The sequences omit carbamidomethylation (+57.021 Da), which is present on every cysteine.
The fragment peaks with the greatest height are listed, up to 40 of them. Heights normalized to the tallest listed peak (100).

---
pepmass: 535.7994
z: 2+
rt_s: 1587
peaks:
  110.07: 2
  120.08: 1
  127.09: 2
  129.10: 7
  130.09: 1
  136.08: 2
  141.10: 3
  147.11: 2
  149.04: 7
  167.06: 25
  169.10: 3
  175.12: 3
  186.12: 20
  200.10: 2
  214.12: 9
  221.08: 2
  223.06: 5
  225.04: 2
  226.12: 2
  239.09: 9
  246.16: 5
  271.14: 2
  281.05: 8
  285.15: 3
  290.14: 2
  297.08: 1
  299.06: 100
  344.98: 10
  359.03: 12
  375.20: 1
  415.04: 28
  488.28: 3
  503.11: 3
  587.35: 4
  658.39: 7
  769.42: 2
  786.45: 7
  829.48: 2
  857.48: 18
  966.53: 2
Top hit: NVAQAVIEAR, 99%
Modified residues: none | Calculated mass: 1069.5880 Da
Fragment ions: 175.12 = y1, 186.12 = a2, 214.12 = b2, 246.16 = y2, 271.14 = internal AQA, 285.15 = b3, 375.20 = y3, 488.28 = y4, 587.35 = y5, 658.39 = y6, 769.42 = y7-NH3, 786.45 = y7, 857.48 = y8

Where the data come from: Protease: trypsin. Fragmentation was carried out by HCD, with Q Exactive as the instrument.